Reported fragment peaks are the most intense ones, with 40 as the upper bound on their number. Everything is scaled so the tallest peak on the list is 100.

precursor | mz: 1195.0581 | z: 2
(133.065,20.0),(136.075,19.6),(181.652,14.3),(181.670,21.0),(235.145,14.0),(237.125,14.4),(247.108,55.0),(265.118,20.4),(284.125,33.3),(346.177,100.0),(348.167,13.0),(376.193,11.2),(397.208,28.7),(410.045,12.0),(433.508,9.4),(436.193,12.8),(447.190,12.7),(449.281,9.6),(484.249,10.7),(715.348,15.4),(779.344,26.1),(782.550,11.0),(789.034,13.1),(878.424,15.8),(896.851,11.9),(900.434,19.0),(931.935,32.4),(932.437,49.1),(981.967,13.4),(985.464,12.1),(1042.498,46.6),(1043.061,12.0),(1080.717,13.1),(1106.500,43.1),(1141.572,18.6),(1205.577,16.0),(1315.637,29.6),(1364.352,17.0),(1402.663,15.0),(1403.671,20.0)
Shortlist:
- YTVYPGELSSSVGGNVGTNAGGM[Oxidation]R, probability 0.90
Modifications: oxidation on M23
Chemical formula: C100H157N29O37S
Precursor mass error: +0.0 ppm
Explained intensity: 71%
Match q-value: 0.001
Protein match: Uncharacterized FAD-linked oxidoreductase Rv2280 (Rv2280, P9WIT1)
Fragment assignments: 346.177 b3-H2O; 247.108 b2-H2O; 932.437 y20²⁺ iso1; 1042.498 y12-CH4SO; 1106.500 y12; 284.125 internal-PGE; 931.935 y20²⁺; 1315.637 y15-CH4SO; 397.208 internal-PGEL; 779.344 y8; 265.118 b2; 1403.671 y16-CH4SO iso1; 136.075 imm Y; 1141.572 y13-CH4SO; 1205.577 y13; 878.424 y9; 715.348 y8-CH4SO; 1402.663 y16-CH4SO; 237.125 a2; 436.193 y4; 447.190 internal-YPGE

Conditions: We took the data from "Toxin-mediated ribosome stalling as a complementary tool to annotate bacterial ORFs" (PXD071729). The sample under study is from Mycobacterium tuberculosis H37Rv. Digestion enzyme: trypsin. Acquisition was done on Orbitrap Eclipse.